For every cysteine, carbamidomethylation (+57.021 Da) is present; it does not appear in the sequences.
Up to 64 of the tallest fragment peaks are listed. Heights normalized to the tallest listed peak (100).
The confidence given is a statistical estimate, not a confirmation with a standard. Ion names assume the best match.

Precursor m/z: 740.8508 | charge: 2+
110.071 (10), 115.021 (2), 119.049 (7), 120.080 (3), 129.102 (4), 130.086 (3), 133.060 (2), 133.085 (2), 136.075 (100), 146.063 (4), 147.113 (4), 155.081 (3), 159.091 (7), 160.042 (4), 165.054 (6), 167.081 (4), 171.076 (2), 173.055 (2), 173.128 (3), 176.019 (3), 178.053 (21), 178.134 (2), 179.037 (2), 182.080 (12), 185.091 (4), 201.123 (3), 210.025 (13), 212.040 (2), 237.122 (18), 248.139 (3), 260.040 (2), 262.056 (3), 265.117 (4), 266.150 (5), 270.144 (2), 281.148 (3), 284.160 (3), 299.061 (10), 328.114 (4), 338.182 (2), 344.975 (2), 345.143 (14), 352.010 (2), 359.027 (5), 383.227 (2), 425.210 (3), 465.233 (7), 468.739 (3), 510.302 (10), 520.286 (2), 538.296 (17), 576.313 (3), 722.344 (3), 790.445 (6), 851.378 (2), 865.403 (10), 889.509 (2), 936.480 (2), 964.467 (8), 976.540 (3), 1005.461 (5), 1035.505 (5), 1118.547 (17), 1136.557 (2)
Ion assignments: 182.080 (y1 +Y); 345.143 (y2 +Y); 201.123 (b2 +IS); 538.296 (b5 +SLH); 865.403 (b8 +PDD); 964.467 (b9 +V); 1035.505 (b10 +A); 1136.557 (b11 +T); 270.144 (b3-H2O); 383.227 (b4-H2O); 520.286 (b5-H2O); 1118.547 (b11-H2O); 173.128 (a2); 510.302 (a5); 936.480 (a9); 237.122 (int(TY-CO)); 265.117 (int(TY)); 328.114 (int(PDD)); 338.182 (int(SLH)); 425.210 (int(SSLH)); 110.071 (immonium H); 136.075 (immonium Y)
Match: ISSLHPDDVATYY - confident, 99%
Modifications: none; Chemical formula: C67H97N15O23; Calculated monoisotopic mass: 1479.6882 Da; Mass error: -0.8 ppm; Matched intensity: 59%; Bond coverage: 7 of 12; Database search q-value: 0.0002; Protein's organism: Mus musculus; Measured neutral mass: 1479.687 Da; Order not fixed by the main ion series: I1-S2, S3-H5, P6-D8

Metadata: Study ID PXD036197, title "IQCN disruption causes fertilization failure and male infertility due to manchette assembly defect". Taxonomy: Mus musculus. Experimental condition: strain: C57BL/6J; material: testis; time: 8 weeks of age; extract: calmodulin immunoprecipitation eluate. Digestion of the proteins employed trypsin. MS instrument: Q Exactive HF. Multiply charged fragments may be listed at their singly charged m/z, since the data were charge-deconvoluted.